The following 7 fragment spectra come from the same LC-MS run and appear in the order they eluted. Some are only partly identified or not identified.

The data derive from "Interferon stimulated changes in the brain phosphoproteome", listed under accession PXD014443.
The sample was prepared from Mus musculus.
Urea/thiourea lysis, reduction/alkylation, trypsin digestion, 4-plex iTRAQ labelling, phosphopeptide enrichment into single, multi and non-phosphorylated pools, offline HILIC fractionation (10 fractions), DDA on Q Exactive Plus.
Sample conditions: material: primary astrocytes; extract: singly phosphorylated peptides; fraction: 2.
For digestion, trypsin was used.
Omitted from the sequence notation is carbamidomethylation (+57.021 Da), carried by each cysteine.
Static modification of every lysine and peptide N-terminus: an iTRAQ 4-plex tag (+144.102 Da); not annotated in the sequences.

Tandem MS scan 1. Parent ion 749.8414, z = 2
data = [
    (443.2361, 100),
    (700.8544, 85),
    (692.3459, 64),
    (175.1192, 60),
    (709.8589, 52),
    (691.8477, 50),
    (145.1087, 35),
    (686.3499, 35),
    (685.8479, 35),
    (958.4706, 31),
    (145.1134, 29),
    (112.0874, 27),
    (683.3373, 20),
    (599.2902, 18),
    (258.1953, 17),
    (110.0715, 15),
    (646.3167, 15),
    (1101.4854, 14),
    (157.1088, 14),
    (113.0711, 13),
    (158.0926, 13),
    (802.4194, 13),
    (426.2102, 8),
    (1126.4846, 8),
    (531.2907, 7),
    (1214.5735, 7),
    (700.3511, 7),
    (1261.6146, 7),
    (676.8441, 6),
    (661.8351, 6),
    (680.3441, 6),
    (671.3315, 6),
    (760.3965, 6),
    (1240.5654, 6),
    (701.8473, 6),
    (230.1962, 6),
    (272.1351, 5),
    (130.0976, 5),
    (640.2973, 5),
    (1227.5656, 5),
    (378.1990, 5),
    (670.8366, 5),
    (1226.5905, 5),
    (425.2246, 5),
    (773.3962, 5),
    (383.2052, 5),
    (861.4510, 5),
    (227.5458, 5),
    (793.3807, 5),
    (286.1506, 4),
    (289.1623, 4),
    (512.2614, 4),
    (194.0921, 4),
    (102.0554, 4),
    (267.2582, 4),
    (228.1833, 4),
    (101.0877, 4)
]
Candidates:
1. ISGEDRSS(ph)PGNR (confident)
Peak assignments: y1+ (175.12); y2+ (289.16); y4+ (443.24); b1+ (258.20); b4+ (531.29); b5+ (646.32); b6+ (802.42); y1-H2O+ (157.11); y1-NH3+ (158.09); y2-NH3+ (272.14); y4-H2O+ (425.22); y4-NH3+ (426.21); y5-H3PO4+ (512.26); y6-H3PO4+ (599.29); y7-H3PO4++ (378.20); b8-H3PO4+ (958.47); b11-H3PO4+ (1226.59); a1+ (230.20); parent-H3PO4++ (700.85); immonium E (102.06); immonium R-NH3 (112.09); whole tag (145.11)

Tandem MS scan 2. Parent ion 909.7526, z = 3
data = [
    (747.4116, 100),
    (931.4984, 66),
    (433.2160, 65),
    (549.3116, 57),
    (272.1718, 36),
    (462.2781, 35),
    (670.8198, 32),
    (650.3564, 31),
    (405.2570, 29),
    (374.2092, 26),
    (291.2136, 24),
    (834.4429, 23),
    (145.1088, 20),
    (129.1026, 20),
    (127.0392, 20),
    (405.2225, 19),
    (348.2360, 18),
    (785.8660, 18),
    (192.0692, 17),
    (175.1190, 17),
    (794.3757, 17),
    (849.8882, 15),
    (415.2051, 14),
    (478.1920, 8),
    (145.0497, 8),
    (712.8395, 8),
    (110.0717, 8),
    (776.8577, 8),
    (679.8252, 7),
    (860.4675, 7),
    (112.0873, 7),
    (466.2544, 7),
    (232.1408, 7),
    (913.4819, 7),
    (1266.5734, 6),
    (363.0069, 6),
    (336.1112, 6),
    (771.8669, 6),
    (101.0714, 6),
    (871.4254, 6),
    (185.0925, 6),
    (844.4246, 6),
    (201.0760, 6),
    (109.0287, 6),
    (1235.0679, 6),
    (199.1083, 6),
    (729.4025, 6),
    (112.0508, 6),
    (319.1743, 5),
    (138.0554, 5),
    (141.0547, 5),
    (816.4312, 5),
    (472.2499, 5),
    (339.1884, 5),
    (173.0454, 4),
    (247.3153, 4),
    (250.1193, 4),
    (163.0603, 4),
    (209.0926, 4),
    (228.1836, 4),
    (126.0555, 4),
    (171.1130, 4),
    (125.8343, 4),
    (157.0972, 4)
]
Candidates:
1. SSNPPARSQSS(ph)DTEQPSPTSGGGK (doubtful)
2. SSNPPARSQS(ph)SDTEQPSPTSGGGK (doubtful)
3. SSNPPARS(ph)QSSDTEQPSPTSGGGK (doubtful)
4. SSNPPARSQSSDT(ph)EQPSPTSGGGK (doubtful)
Same sequence; the site is what is uncertain.
Peak assignments (top candidate): y1+ (291.21); y2+ (348.24); y3+ (405.26); y4+ (462.28); y5+ (549.31); y6+ (650.36); y7+ (747.41); y7++ (374.21); y8+ (834.44); y9+ (931.50); y9++ (466.25); b1+ (232.14); b2+ (319.17); b3+ (433.22); y7-H2O+ (729.40); y8-H2O+ (816.43); y9-H2O+ (913.48); b3-H2O+ (415.21); b12-H3PO4++ (670.82); b14-H3PO4++ (785.87); b15-H3PO4++ (849.89); a3+ (405.22); internal PS-CO (157.10); internal PT-CO (171.11); internal PS (185.09); internal PT (199.11); immonium Q (101.07); immonium R-NH3 (112.09); whole tag (145.11)

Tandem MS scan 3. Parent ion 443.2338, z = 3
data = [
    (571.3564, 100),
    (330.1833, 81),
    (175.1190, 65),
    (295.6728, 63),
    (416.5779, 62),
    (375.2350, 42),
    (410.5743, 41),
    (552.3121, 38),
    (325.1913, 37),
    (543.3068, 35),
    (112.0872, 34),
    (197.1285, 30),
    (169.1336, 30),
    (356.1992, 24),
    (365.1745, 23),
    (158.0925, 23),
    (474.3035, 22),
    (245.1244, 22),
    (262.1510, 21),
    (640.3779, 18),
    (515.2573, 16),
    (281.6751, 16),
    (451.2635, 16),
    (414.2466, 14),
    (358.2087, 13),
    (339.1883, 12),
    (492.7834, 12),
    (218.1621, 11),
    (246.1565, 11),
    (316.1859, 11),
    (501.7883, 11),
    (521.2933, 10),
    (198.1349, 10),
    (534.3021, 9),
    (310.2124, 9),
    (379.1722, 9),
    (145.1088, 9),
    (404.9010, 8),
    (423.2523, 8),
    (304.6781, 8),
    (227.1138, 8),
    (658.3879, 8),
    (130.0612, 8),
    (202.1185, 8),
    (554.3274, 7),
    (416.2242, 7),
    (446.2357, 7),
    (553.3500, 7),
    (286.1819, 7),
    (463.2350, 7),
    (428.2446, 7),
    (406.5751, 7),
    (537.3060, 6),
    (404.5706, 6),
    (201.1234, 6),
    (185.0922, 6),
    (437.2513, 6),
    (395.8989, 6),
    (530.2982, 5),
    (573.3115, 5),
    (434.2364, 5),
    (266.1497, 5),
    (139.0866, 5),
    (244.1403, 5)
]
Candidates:
1. TTSRS(ph)PVLSR (confident)
Peak assignments: y1+ (175.12); y2+ (262.15); y3+ (375.24); y4+ (474.30); y5+ (571.36); y5++ (286.18); b1+ (246.16); b3+ (434.24); b4++ (295.67); b5++ (379.17); y1-NH3+ (158.09); y2-H2O+ (244.14); y2-NH3+ (245.12); y3-NH3+ (358.21); y5-H2O+ (553.35); y5-NH3+ (554.33); y6-H3PO4+ (640.38); y9-H3PO4++ (492.78); b3-H2O+ (416.22); b4-NH3+ (573.31); b5-H3PO4++ (330.18); b7-H3PO4++ (428.24); a1+ (218.16); parent-H3PO4+++ (410.57); internal PV-CO (169.13); internal PV (197.13); internal LS (201.12); internal PVL (310.21); immonium R-NH3 (112.09); whole tag (145.11)

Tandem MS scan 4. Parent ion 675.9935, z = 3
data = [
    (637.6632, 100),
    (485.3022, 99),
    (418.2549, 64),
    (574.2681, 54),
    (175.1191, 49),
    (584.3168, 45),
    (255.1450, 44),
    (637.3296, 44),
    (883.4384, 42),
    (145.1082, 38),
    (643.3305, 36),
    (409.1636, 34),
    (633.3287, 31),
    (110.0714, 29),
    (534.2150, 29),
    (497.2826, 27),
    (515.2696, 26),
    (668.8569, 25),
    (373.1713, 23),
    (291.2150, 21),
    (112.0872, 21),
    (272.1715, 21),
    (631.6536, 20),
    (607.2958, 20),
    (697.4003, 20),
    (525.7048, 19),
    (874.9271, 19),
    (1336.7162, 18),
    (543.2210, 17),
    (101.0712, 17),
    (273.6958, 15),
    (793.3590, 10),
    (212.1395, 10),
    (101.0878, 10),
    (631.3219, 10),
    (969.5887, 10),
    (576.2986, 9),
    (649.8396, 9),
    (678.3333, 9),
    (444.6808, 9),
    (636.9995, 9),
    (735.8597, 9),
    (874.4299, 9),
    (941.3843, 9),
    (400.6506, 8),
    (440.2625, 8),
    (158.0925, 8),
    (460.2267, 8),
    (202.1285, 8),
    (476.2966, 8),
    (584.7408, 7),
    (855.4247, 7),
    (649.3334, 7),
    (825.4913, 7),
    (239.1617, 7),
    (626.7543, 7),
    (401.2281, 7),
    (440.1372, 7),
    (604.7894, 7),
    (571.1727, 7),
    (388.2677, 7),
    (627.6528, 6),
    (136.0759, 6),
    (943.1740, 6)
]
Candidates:
1. GGSGGNSS(ph)NDKLSGPAPR (tentative)
2. GGSGGNS(ph)SNDKLSGPAPR (tentative)
Same sequence; the site is what is uncertain.
Peak assignments (top candidate): y1+ (175.12); y2+ (272.17); y4+ (440.26); y5+ (497.28); y6+ (584.32); y7+ (697.40); y8+ (969.59); y8++ (485.30); b1+ (202.13); b5+ (460.23); b6+ (574.27); y1-NH3+ (158.09); y2-NH3+ (255.15); y8-H2O++ (476.30); parent-H3PO4+++ (643.33); immonium R-NH3 (112.09); whole tag (145.11)

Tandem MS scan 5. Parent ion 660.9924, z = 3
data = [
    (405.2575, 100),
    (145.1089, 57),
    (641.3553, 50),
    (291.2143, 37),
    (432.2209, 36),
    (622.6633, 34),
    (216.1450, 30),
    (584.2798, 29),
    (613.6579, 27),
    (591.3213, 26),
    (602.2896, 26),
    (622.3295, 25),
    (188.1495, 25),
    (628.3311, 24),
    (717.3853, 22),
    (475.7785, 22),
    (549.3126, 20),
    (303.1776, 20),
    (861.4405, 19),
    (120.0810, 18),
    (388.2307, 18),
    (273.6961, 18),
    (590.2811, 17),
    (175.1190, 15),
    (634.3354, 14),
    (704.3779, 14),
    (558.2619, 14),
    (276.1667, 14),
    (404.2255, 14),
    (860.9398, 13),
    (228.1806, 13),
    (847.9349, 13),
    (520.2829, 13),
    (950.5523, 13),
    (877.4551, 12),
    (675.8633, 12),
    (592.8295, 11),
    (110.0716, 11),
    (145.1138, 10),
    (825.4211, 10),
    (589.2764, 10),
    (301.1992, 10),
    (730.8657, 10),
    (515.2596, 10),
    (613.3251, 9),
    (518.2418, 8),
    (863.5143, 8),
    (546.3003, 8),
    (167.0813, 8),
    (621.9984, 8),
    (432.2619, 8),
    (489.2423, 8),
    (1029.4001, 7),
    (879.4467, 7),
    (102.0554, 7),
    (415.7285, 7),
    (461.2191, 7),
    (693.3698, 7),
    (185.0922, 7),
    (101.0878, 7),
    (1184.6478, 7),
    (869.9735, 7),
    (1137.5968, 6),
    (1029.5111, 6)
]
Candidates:
1. ASETS(ph)PSFSKADNK (fairly confident)
Peak assignments: y1+ (291.21); y2+ (405.26); y3+ (520.28); y4+ (591.32); y5+ (863.51); y5++ (432.26); y6+ (950.55); y6++ (475.78); y7++ (549.31); y8+ (1184.65); y8++ (592.83); y9++ (641.36); y13+++ (589.28); b1+ (216.15); b2+ (303.18); b3+ (432.22); y2-NH3+ (388.23); y10-H3PO4++ (675.86); b4-H2O+ (515.26); b5-H3PO4+ (602.29); a1+ (188.15); a3+ (404.23); parent-H3PO4+++ (628.33); internal PS-H2O (167.08); internal PS (185.09); internal SKAD (546.30); immonium E (102.06); immonium F (120.08); whole tag (145.11)

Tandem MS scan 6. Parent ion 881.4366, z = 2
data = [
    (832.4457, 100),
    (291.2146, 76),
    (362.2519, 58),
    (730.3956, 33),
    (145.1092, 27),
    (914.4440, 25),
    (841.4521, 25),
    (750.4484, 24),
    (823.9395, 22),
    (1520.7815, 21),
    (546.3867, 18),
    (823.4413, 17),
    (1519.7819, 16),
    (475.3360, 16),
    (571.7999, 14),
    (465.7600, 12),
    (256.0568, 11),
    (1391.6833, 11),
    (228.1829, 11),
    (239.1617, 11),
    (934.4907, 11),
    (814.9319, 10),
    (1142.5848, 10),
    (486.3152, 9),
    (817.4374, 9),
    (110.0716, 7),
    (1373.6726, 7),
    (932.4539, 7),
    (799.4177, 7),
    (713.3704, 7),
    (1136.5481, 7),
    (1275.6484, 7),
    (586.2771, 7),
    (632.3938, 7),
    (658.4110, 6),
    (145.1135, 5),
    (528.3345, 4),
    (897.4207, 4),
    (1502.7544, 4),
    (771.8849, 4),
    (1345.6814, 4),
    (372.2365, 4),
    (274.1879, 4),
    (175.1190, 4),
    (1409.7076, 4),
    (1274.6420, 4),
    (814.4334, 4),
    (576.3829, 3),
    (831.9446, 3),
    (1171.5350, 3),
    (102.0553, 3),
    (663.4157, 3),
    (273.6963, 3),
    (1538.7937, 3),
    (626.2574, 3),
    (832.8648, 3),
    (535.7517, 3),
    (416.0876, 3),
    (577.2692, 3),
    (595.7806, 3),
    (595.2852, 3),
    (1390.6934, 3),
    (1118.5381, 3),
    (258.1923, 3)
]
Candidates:
1. LNRSDS(ph)DSSTLAK (leaning)
2. LNRSDSDS(ph)STLAK (doubtful)
Same sequence; the site is what is uncertain.
Peak assignments (top candidate): y1+ (291.21); y2+ (362.25); y3+ (475.34); y4+ (576.38); y5+ (663.42); y6+ (750.45); b1+ (258.19); b2+ (372.24); b3+ (528.33); b5+ (730.40); y1-NH3+ (274.19); y8-H3PO4+ (934.49); y10-H3PO4+ (1136.55); b5-NH3+ (713.37); b6-H3PO4+ (799.42); b7-H3PO4+ (914.44); b10-H3PO4++ (595.29); b12-H3PO4+ (1373.67); parent-H3PO4++ (832.45); whole tag (145.11)

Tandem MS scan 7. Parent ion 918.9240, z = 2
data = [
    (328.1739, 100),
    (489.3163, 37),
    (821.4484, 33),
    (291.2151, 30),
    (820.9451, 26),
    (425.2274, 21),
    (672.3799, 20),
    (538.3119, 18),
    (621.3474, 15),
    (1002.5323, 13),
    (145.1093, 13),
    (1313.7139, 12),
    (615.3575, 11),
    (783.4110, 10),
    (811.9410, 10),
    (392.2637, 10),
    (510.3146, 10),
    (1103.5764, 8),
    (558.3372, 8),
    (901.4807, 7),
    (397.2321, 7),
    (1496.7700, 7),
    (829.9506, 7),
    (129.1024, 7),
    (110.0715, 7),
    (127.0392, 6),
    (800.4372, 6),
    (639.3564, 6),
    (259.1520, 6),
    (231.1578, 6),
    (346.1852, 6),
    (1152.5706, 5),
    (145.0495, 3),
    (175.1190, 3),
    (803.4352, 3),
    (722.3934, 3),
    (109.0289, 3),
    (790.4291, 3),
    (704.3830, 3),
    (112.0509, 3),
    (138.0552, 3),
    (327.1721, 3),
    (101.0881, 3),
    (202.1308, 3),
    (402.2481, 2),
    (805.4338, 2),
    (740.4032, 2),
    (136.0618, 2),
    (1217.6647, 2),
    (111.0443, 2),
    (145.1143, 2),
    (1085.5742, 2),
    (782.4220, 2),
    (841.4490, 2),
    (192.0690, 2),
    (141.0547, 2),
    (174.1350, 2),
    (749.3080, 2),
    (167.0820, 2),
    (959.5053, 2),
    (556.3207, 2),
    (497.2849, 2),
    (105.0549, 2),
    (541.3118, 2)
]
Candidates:
1. GGS(ph)PLTTTQGGS(ph)PTK (confident)
Peak assignments: y1+ (291.22); y2+ (392.26); y3+ (489.32); b1+ (202.13); b2+ (259.15); y4-H3PO4+ (558.34); y5-H3PO4+ (615.36); y6-H3PO4+ (672.38); y7-H3PO4+ (800.44); y8-H3PO4+ (901.48); y9-H3PO4+ (1002.53); y10-H3PO4+ (1103.58); y12-H3PO4+ (1313.71); b3-H3PO4+ (328.17); b4-H3PO4+ (425.23); b5-H3PO4+ (538.31); b6-H3PO4+ (639.36); b7-H3PO4+ (740.40); b8-H3PO4+ (841.45); a1+ (174.14); a2+ (231.16); whole tag (145.11)